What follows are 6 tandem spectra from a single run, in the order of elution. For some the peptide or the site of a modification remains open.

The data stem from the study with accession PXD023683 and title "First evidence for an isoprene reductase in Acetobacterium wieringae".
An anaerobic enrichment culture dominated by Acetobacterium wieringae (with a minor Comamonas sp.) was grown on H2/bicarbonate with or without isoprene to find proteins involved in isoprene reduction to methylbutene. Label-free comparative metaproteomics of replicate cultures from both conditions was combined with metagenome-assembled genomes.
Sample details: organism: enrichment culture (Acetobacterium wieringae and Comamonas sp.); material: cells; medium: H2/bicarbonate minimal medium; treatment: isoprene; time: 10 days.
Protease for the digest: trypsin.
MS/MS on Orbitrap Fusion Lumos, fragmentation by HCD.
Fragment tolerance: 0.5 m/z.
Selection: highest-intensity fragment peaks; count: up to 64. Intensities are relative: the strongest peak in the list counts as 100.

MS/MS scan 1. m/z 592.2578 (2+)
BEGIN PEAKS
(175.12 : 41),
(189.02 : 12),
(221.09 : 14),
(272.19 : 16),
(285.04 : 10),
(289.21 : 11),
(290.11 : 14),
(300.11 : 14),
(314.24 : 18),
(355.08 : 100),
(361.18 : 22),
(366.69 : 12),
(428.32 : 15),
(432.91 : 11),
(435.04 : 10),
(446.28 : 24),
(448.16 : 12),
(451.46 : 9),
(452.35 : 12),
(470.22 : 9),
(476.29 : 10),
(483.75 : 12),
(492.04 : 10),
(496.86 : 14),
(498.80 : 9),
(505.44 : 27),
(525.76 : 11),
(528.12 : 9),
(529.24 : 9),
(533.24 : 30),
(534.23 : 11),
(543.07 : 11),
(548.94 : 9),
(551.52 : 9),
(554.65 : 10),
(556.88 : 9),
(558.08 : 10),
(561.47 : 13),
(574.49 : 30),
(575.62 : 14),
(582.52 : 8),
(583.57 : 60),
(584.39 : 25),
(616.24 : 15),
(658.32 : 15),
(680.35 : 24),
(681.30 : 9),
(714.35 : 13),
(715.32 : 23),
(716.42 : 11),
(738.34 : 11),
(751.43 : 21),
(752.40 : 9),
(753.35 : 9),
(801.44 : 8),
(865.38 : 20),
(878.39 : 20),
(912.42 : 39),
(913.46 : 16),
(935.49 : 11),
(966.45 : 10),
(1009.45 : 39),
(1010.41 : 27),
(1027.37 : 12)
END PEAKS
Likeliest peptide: SSNYGGGDRN[Deamidated]R
Conf.: 99%
Molecular formula: C45H70N18O20; Intensity explained: 35%
Matched peaks:
y1 or b2: 175.12
y2-H2O or b3-NH3: 272.19
b3: 289.21
y2: 290.11
y7^2+: 366.69
y3: 446.28
b4: 452.35
y9^2+ or b10^2+: 505.44
y10^2+: 548.94
precursor-H2O^2+: 583.57
y6-NH3: 658.32
y7-H2O: 714.35
y7-NH3: 715.32
y7-NH3 isotope: 716.42
b8: 738.34
y8-NH3: 878.39
y9: 1009.45
y9 isotope: 1010.41

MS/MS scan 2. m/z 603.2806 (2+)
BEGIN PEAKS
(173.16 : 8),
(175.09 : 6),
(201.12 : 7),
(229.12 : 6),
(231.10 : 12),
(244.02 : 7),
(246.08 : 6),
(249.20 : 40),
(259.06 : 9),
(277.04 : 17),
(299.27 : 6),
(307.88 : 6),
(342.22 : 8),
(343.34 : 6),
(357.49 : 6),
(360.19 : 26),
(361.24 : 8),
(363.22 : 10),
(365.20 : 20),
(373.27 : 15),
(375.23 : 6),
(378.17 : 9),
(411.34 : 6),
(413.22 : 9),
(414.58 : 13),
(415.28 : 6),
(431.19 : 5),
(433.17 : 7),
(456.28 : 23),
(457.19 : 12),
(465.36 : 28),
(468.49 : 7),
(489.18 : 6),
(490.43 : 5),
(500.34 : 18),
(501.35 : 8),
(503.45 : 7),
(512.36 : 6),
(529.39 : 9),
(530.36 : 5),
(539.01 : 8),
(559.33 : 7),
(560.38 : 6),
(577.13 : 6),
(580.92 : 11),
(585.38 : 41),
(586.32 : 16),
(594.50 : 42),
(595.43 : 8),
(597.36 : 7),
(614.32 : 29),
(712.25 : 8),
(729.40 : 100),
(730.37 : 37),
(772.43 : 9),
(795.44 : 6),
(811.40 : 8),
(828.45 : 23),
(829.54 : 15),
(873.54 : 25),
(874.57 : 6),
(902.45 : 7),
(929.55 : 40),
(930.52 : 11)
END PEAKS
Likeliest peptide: EFTVN[Deamidated]NHSTR
Conf.: 95%
Molecular formula: C50H76N16O19; Intensity explained: 55%
Matched peaks:
y1: 175.09
a2: 249.20
b2: 277.04
y5^2+: 307.88
b3-H2O: 360.19
y3: 363.22
y6^2+: 365.20
b3: 378.17
y8^2+: 465.36
y4: 500.34
y4 isotope: 501.35
precursor-H2O^2+: 594.50
y5-NH3: 597.36
y5: 614.32
y6: 729.40
y6 isotope: 730.37
y7-NH3: 811.40
y7: 828.45
y7 isotope: 829.54
a8: 902.45
y8: 929.55

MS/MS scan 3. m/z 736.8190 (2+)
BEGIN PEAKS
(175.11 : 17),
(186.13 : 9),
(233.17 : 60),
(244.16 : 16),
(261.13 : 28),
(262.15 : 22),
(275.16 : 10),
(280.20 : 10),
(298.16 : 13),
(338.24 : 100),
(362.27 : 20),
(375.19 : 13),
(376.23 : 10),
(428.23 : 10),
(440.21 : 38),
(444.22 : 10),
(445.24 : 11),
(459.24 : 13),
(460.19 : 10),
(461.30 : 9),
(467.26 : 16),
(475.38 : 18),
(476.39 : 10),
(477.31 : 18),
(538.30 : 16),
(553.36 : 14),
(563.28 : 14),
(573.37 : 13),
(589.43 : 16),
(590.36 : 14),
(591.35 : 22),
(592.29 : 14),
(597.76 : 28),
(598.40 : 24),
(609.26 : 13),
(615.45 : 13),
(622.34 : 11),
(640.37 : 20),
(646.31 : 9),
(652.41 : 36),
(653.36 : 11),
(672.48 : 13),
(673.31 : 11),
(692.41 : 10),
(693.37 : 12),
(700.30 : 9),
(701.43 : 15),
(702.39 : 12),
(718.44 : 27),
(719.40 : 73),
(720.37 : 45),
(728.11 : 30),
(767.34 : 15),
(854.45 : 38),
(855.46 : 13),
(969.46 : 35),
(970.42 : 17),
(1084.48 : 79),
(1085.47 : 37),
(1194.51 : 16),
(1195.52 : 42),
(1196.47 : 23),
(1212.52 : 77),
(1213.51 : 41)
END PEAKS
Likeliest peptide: FIQDDSDNAEYR
Conf.: 99%
Molecular formula: C62H89N17O25; Intensity explained: 52%
Matched peaks:
y1: 175.11
a2: 233.17
b2: 261.13
y2: 338.24
y3: 467.26
y4: 538.30
a5: 591.35
y5: 652.41
y5 isotope: 653.36
precursor-H2O^2+: 728.11
y6: 767.34
y7: 854.45
y7 isotope: 855.46
y8: 969.46
y8 isotope: 970.42
y9: 1084.48
y9 isotope: 1085.47
y10-H2O: 1194.51
y10-NH3: 1195.52
y10-NH3 isotope: 1196.47
y10: 1212.52
y10 isotope: 1213.51

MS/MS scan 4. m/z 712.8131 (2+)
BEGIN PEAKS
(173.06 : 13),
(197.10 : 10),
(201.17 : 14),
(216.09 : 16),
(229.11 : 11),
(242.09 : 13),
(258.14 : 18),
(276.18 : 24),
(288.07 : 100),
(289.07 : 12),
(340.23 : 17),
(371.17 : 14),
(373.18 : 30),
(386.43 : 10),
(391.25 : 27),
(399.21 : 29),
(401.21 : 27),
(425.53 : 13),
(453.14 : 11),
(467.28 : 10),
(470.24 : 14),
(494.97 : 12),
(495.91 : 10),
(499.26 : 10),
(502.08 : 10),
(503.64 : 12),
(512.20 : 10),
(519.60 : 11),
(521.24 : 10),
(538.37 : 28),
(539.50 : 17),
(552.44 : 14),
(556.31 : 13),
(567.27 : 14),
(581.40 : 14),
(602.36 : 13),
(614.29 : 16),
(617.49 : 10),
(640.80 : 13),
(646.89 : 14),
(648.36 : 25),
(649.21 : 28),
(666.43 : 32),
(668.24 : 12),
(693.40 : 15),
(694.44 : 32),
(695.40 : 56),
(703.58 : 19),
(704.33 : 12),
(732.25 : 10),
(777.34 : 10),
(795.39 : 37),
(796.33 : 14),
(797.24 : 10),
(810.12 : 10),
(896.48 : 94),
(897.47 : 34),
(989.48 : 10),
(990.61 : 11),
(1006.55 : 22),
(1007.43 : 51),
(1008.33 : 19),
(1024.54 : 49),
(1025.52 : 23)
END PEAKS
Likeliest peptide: N[Deamidated]GDLQTEQFDEK
Conf.: 98%
Molecular formula: C59H89N15O26; Intensity explained: 46%
Matched peaks:
b2: 173.06
y2: 276.18
b3: 288.07
a4 or y3-H2O: 373.18
y3: 391.25
b4: 401.21
b5-NH3: 512.20
y4-NH3: 521.24
y4: 538.37
a6: 602.36
y5-H2O: 648.36
y5: 666.43
y6: 795.39
y6 isotope: 796.33
y7: 896.48
y7 isotope: 897.47
y8-H2O or a9: 1006.55
y8: 1024.54
y8 isotope: 1025.52

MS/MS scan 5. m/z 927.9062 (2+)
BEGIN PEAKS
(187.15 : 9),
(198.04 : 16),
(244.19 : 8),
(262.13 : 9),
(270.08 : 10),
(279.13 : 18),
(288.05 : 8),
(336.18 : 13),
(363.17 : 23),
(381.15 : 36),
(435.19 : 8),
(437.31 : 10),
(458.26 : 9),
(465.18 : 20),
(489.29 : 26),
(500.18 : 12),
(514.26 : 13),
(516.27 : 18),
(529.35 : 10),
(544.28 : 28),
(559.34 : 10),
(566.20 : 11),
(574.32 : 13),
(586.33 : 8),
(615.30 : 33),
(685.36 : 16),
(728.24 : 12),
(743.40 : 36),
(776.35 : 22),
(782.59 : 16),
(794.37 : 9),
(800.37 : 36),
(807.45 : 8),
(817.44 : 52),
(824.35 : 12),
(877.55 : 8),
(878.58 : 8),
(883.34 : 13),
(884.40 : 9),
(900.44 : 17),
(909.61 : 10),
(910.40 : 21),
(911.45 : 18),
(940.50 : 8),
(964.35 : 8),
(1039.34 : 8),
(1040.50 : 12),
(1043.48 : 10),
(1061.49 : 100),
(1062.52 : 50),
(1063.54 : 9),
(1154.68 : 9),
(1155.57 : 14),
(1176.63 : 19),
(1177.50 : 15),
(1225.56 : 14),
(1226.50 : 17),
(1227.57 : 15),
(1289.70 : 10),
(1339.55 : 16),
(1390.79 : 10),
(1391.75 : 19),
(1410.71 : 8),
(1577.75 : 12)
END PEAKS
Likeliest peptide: MM[Oxidation]GETLDPSTGDDGLTAK
Conf.: 65%
Other candidates: M[Oxidation]MGETLDPSTGDDGLTAK (35%)
Too few site-determining ions to place the modification firmly.
Matched peaks for the leading candidate:
b2: 279.13
b3: 336.18
b4: 465.18
y5: 489.29
b5: 566.20
y6-H2O: 586.33
y8 or b7-H2O: 776.35
b7: 794.37
y9: 877.55
y10: 964.35
y11-H2O: 1043.48
y11: 1061.49
y11 isotope: 1062.52
y12: 1176.63
y12 isotope: 1177.50
y13: 1289.70
y14: 1390.79

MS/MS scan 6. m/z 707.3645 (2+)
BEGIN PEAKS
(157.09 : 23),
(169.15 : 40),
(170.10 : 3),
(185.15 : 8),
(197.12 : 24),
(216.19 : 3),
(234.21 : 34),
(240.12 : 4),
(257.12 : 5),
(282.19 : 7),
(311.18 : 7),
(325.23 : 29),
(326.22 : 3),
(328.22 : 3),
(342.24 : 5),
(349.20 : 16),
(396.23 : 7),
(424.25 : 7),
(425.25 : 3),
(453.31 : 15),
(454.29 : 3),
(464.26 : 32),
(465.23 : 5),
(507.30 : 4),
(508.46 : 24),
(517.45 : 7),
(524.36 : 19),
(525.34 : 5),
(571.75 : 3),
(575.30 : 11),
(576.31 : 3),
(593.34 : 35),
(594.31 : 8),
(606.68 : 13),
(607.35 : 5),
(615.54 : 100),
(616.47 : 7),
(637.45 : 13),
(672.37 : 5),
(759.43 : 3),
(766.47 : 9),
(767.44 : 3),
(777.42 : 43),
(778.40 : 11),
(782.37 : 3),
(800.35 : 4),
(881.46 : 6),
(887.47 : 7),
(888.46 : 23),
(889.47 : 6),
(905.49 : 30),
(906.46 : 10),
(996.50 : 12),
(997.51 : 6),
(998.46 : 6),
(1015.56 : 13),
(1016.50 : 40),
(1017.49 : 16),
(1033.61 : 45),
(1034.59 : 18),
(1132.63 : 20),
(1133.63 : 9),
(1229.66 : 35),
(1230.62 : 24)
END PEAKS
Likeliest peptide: ALPVQQAIEN[Deamidated]DSK
Conf.: 99%
Molecular formula: C60H100N16O23; Intensity explained: 73%
Matched peaks:
a2: 157.09
b2: 185.15
y2-H2O: 216.19
y2: 234.21
b3: 282.19
y3: 349.20
y8^2+: 453.31
y4: 464.26
y4 isotope: 465.23
y9-H2O^2+: 508.46
y9^2+: 517.45
y5-H2O: 575.30
y5: 593.34
y5 isotope: 594.31
y11^2+: 615.54
b6: 637.45
y7-H2O: 759.43
y7: 777.42
y7 isotope: 778.40
y8-H2O: 887.47
y8-NH3: 888.46
y8-NH3 isotope: 889.47
y8: 905.49
y8 isotope: 906.46
y9-H2O: 1015.56
y9-NH3: 1016.50
y9-NH3 isotope: 1017.49
y9: 1033.61
y9 isotope: 1034.59
y10: 1132.63
y10 isotope: 1133.63
y11: 1229.66
y11 isotope: 1230.62